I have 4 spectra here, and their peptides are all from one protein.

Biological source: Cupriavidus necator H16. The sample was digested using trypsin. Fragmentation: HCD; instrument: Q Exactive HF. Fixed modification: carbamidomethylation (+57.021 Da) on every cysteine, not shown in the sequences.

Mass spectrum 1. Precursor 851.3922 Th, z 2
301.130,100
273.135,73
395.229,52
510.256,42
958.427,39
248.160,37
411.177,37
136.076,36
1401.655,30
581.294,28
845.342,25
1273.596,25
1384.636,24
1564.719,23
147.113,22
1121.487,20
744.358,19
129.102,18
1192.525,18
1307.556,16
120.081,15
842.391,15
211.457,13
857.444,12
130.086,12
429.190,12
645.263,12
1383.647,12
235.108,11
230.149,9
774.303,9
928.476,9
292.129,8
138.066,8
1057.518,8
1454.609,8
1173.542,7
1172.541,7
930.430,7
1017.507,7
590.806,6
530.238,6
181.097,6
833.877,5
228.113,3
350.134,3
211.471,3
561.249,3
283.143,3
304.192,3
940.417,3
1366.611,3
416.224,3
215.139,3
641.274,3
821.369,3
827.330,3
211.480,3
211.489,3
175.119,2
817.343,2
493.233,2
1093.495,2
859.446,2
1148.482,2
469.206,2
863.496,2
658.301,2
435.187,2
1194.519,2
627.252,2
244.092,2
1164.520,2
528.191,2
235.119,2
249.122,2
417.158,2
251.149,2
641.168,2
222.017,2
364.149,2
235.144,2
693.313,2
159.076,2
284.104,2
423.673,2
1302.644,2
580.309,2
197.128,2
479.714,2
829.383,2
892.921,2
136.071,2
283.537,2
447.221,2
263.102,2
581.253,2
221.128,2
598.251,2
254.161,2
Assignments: {"imm. F": 120.08, "y1-H2O": 129.10, "y1-NH3": 130.09, "imm. Y": 136.08, "y1": 147.11, "int(FT-CO)": 221.13, "y2-H2O": 230.15, "int(YA)": 235.11, "y2": 248.16, "int(FT)": 249.12, "int(N(deam)F)": 263.10, "a2": 273.14, "int(YQ)": 292.13, "b2": 301.13, "int(YAN(deam))": 350.13, "int(N(deam)FT)": 364.15, "y3": 395.23, "b3-H2O": 411.18, "int(TDEA)": 417.16, "b3": 429.19, "int(AN(deam)FT)": 435.19, "b8^2": 479.71, "y4-NH3": 493.23, "y4": 510.26, "b4": 530.24, "b9^2": 561.25, "y5": 581.29, "b5-H2O": 627.25, "b5": 645.26, "y6": 744.36, "b6": 774.30, "a7": 817.34, "b7-H2O": 827.33, "precursor-H2O^2": 842.39, "b7": 845.34, "y7": 857.44, "y8": 928.48, "a8": 930.43, "b8-H2O": 940.42, "b8": 958.43, "y9": 1057.52, "a9": 1093.50, "b9": 1121.49, "y10": 1172.54, "y10 M+1": 1173.54, "b10": 1192.53, "y11": 1273.60, "b11": 1307.56, "y12-H2O": 1383.65, "y12-NH3": 1384.64, "y12": 1401.66, "y13": 1564.72}
Likeliest peptide: HYQTDEALYAN(deam)FTK, probability 0.99

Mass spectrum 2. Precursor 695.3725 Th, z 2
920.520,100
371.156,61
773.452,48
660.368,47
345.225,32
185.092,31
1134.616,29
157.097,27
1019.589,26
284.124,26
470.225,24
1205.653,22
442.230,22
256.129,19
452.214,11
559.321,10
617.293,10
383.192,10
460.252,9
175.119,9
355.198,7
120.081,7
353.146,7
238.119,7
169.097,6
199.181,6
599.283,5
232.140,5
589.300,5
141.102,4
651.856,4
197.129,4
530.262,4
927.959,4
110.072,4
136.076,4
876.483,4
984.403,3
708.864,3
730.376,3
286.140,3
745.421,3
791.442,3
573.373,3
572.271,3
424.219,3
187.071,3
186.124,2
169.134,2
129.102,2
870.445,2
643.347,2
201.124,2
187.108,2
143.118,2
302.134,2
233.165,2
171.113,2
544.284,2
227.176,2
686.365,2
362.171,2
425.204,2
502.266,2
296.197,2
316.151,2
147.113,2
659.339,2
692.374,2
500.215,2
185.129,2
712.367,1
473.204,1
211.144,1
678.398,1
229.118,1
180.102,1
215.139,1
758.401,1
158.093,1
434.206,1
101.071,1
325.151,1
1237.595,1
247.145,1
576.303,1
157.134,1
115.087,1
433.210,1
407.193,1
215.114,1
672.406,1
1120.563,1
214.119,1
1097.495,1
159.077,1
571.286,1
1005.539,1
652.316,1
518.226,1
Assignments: {"imm. F": 120.08, "int(PA-CO)": 141.10, "int(IG-CO)": 143.12, "a2": 157.10, "y1-NH3": 158.09, "int(AD-CO)": 159.08, "int(PA)": 169.10, "int(IG)": 171.11, "y1": 175.12, "b2": 185.09, "int(AD)": 187.07, "int(IT-H2O)": 197.13, "int(TV)": 201.12, "y2-NH3": 215.11, "int(IT)": 215.14, "int(DI)": 229.12, "y2": 232.14, "b3-H2O": 238.12, "int(VF)": 247.15, "b3": 256.13, "int(PAD)": 284.12, "int(ADV)": 286.14, "int(TVD)": 316.15, "y3": 345.23, "b4-H2O": 353.15, "int(DVF)": 362.17, "b4": 371.16, "int(PADV)": 383.19, "int(ADVF)": 433.21, "a5": 442.23, "b5-H2O": 452.21, "y4": 460.25, "b5": 470.23, "int(PADVF)": 530.26, "y5": 559.32, "a6": 589.30, "b6-H2O": 599.28, "b6": 617.29, "y6-NH3": 643.35, "y12^2": 651.86, "y6": 660.37, "precursor-H2O^2": 686.37, "b7-H2O": 712.37, "b7": 730.38, "y7": 773.45, "y8": 920.52, "y9": 1019.59, "y10": 1134.62, "y11": 1205.65}
Likeliest peptide: SPADVFITVDIGR, probability 0.99

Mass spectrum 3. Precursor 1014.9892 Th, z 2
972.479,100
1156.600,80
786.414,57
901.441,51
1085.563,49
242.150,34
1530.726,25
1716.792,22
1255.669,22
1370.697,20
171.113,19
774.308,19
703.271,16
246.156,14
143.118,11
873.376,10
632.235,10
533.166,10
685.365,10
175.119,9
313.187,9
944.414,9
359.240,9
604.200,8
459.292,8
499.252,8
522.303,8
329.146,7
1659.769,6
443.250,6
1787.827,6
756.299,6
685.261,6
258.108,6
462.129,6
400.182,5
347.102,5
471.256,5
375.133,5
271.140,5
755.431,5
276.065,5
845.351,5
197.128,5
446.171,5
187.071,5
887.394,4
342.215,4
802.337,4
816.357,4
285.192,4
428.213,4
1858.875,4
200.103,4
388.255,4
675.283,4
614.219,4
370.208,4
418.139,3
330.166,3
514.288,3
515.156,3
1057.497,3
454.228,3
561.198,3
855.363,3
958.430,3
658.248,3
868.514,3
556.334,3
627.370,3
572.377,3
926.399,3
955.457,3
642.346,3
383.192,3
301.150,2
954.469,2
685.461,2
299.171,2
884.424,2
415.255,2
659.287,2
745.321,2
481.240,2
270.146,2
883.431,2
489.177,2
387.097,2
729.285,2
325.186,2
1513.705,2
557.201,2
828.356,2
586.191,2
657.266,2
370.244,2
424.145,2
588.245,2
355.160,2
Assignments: {"a2": 143.12, "b2": 171.11, "y1": 175.12, "int(GE)": 187.07, "int(AAG)": 200.10, "b3": 242.15, "y2": 246.16, "int(AGE)": 258.11, "int(CD)": 276.07, "a4": 285.19, "int(VAAG)": 299.17, "b4": 313.19, "int(AAGE)": 329.15, "y3-NH3": 342.22, "int(GEC)": 347.10, "y3": 359.24, "b5": 370.21, "int(CDV)": 375.13, "int(AGEC)": 418.14, "int(CDVA)": 446.17, "int(GECD)": 462.13, "a6": 471.26, "b6-H2O": 481.24, "b6": 499.25, "y4": 522.30, "b7": 659.29, "y5": 685.37, "b8-H2O": 756.30, "b8": 774.31, "y6": 786.41, "b9-H2O": 855.36, "b9": 873.38, "y7-H2O": 883.43, "y7": 901.44, "b10-H2O": 926.40, "b10": 944.41, "y8-H2O": 954.47, "y8-NH3": 955.46, "y8": 972.48, "b11": 1057.50, "y9": 1085.56, "y10": 1156.60, "y11": 1255.67, "y12": 1370.70, "y13-NH3": 1513.71, "y13": 1530.73, "y14": 1659.77, "y15": 1716.79, "y16": 1787.83, "y17": 1858.88}
Likeliest peptide: AVAAGECDVAIAN(deam)TYYIAR, probability 0.99

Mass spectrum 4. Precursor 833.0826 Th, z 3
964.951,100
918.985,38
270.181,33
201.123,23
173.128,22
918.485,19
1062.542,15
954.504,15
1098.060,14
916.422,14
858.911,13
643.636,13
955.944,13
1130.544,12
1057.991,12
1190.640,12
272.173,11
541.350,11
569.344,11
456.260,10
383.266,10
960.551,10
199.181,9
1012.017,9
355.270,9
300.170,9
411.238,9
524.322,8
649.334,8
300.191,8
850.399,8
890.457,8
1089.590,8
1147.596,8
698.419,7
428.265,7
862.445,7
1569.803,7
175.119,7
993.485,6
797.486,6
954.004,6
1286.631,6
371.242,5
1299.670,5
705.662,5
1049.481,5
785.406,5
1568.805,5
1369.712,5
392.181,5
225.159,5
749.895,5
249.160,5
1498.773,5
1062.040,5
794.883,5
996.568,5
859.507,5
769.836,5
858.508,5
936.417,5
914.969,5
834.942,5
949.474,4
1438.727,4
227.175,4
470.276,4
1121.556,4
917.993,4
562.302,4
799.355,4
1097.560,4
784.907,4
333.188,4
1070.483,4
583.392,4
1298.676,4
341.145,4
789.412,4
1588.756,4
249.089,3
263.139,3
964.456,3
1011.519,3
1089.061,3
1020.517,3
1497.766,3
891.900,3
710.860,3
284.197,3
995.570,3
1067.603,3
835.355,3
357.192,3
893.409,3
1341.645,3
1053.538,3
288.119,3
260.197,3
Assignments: {"y2": 260.20, "b3": 270.18, "int(PN(deam)Q)": 341.15, "a4": 355.27, "b4": 383.27, "int(GVLW)": 456.26, "a5": 541.35, "y6": 562.30, "b5": 569.34, "y7": 649.33, "y16^2": 794.88, "y17-NH3^2": 850.40, "y17^2": 858.91, "y9": 862.45, "y18^2": 916.42, "y19-H2O^2": 955.94, "y19^2": 964.95, "y10": 993.49, "y20-NH3^2": 1049.48, "y20^2": 1057.99, "y11": 1130.54, "y13": 1286.63, "y16": 1588.76}
Likeliest peptide: LGVLWPN(deam)QSSQGVHMNVSGGGMLK, probability 0.98

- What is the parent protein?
  ABC-type transporter, periplasmic component: FeTfamily (H16_A0759, Q0KDL4).

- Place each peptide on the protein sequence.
  HYQTDEALYANFTK (38-51), SPADVFITVDIGR (78-90), AVAAGECDVAIANTYYIAR (211-229), LGVLWPNQSSQGVHMNVSGGGMLK (245-268).

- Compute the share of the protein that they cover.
  70 of the 345 residues, or 20%.